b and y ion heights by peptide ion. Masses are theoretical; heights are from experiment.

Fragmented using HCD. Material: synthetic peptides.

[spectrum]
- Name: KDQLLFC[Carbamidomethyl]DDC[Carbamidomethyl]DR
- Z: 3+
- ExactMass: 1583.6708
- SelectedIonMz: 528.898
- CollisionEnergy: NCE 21
mz;Abund;assignment
175.12;21;y1
244.13;15;b2
283.11;12;y4^2
290.15;34;y2
299.68;75;b5^2
340.62;45;y5^2
372.19;13;b3
373.22;87;b6^2
420.63;472;y6^2
450.18;128;y3
453.23;43;b7^2
485.27;341;b4
494.17;609;y7^2
550.71;92;y8^2
565.20;212;y4
598.36;1000;b5
607.25;35;y9^2
680.23;741;y5
745.42;494;b6
840.26;596;y6
905.45;42;b7
987.33;189;y7
1020.48;20;b8

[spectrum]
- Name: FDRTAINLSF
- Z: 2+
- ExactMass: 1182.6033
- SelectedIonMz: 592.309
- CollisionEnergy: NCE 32
mz;Abund;assignment
166.09;428;y1
253.12;458;y2
263.10;15;b2
352.69;12;b6^2
366.20;12;y3
409.71;113;b7^2
419.20;35;b3
466.25;59;b8^2
509.77;34;b9^2
520.25;19;b4
591.29;137;b5
704.37;310;b6
818.42;1000;b7
921.52;9;y8
931.50;361;b8
1018.53;155;b9
1036.54;6;y9

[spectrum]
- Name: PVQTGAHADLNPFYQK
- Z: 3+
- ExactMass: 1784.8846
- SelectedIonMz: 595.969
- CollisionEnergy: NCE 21
mz;Abund;assignment
147.11;63;y1
197.13;403;b2
275.17;58;y2
325.19;135;b3
341.68;39;y5^2
346.18;170;b7^2
381.70;121;b8^2
426.23;42;b4
438.23;41;y3
439.21;159;b9^2
495.75;111;b10^2
552.78;236;b11^2
601.30;66;b12^2
616.81;36;y10^2
674.84;69;b13^2
680.84;104;y12^2
682.36;190;y5
691.35;26;b7
731.36;294;y13^2
756.37;41;b14^2
795.39;1000;y14^2
796.40;271;y6
820.40;24;b15^2
844.92;263;y15^2
909.48;38;y7
1024.51;61;y8
1095.55;67;y9
1104.54;28;b11